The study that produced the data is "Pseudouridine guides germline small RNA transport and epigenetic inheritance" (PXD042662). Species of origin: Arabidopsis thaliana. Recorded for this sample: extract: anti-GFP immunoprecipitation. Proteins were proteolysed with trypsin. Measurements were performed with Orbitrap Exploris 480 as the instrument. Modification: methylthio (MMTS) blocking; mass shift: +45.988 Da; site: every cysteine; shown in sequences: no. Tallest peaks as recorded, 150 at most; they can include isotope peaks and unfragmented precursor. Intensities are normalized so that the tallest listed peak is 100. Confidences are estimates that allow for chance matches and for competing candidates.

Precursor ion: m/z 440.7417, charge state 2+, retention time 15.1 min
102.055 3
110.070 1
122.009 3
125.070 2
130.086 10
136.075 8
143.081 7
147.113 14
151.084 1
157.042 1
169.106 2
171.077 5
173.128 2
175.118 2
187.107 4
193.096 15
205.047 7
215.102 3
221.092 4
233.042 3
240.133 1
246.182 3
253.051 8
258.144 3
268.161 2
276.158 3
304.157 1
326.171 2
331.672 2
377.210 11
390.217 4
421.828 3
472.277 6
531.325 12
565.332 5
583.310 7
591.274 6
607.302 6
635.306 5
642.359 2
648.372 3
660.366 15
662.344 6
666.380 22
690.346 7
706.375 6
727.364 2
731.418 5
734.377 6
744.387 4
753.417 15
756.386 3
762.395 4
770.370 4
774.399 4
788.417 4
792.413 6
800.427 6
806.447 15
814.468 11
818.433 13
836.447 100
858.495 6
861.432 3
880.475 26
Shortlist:
- [Delta:H(2)C(2)]-TSVSFSVK | 80%
Observed mass: 879.469 Da
Peak identities:
mz,ion
880.475,prec
666.380,y6
753.417,y7
147.113,y1
377.210,y7^2
130.086,y1-NH3
706.375,a7
734.377,b7
635.306,b6
187.107,a2
215.102,b2
246.182,y2
648.372,y6-H2O